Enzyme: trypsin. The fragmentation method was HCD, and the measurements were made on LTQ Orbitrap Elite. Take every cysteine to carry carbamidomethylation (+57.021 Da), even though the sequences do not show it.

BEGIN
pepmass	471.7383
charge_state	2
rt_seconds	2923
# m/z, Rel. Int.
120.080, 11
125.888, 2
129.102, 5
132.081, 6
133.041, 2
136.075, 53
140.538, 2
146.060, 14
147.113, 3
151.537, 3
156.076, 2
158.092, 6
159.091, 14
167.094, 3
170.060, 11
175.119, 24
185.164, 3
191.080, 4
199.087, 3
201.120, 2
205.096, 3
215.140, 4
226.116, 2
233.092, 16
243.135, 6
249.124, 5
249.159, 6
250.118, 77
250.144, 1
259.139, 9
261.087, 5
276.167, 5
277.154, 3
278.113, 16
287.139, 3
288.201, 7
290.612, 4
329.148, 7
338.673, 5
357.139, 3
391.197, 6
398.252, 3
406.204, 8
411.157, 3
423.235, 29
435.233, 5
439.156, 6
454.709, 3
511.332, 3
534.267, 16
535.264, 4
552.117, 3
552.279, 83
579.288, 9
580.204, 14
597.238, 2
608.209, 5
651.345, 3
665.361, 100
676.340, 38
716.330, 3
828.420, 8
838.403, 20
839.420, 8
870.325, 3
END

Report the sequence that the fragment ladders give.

With a charge of 2+, the precursor at m/z 471.7383 amounts to 941.462 Da as a neutral molecule.

y ladder, read from the C-terminal end, beginning with water plus a proton (19.018):
y1 175.119: +156.101 = R
y2 276.167: +101.048 = T
y3 423.235: +147.068 = F
y4 552.279: +129.044 = E
y5 665.361: +113.082 = L/I
y6 828.420: +163.059 = Y
Interval from the last y ion to the full peptide (MH+): 114.05 = N

b series, N-terminal residue first, counted from a proton (1.007):
b2 278.113: +277.106 = perhaps N + Y (order unknown)
b3 391.197: +113.084 = L/I

The matching sequence is NYIEFTR, which has a calculated mass of 941.461 Da. Telling L from I takes more than these masses.

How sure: firm
Peak identities:
120.080 Imm-F
136.075 Imm-Y
158.092 y1-NH3
175.119 y1
215.140 internal IE-CO
243.135 internal IE
249.124 internal FT
249.159 internal YI-CO
250.118 a2
259.139 y2-NH3
261.087 b2-NH3
276.167 y2
277.154 internal YI
278.113 b2
391.197 b3
406.204 y3-NH3
423.235 y3
534.267 y4-H2O
552.279 y4
665.361 y5
828.420 y6